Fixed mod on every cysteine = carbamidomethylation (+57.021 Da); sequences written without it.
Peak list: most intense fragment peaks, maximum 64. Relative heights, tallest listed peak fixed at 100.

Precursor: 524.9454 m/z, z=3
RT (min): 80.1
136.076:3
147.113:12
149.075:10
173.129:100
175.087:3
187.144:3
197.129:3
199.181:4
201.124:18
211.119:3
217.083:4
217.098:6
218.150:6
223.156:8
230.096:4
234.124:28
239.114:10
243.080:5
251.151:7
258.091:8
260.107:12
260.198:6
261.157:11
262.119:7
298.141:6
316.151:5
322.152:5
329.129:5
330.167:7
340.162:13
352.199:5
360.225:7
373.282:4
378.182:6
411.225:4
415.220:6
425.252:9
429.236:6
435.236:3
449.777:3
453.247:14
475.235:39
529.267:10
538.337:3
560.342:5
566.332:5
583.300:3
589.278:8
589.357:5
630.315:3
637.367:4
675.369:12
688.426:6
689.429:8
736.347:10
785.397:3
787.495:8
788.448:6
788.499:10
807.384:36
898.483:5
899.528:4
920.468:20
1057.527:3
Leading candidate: SLITTHIAFNPCAK
Probability: 99%
Runners-up: none
Formula: C70H113N19O20S
Calculated monoisotopic mass: 1571.8130 Da
Explained intensity: 64%
Bonds covered: 11 of 13
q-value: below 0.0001
Protein: 3-oxoacid CoA-transferase, A subunit (HMPREF0397_1422, D5RDY7)
Protein positions: 72-85
Organism: Fusobacterium nucleatum
Order not shown by the fragments: S1-L2
Peak identities: y(1) at 147.113, a(2) at 173.129, b(2) at 201.124, int(TH-CO) at 211.119, y(2) at 218.150, int(HI-CO) at 223.156, int(PC-CO) at 230.096, int(FN-CO) at 234.124, int(TH) at 239.114, int(HI) at 251.151, int(PC) at 258.091, int(FN) at 262.119, int(TTH-H2O) at 322.152, int(PCA) at 329.129, int(TTH) at 340.162, int(THI) at 352.199, y(3) at 378.182, int(ITTH) at 453.247, y(4) at 475.235, y(9)++ at 529.267, y(5) at 589.278, y(11)++ at 630.315, y(6) at 736.347, y(7) at 807.384, y(8) at 920.468, y(9) at 1057.527
Likely also present: MQVVSEILK, charge 2, m/z 523.80; its peaks: b(2) at 260.107, y(2) at 260.198, y(3) at 373.282, y(5) at 589.357, y(6) at 688.426, y(7) at 787.495

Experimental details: The origin of the sample is Fusobacterium nucleatum subsp. nucleatum ATCC 23726. Sample conditions: strain: ATCC 23726; material: cells; genome: NZ_CP028109.1. Digestion enzyme: trypsin. Instrument: Orbitrap Fusion; fragmentation: HCD.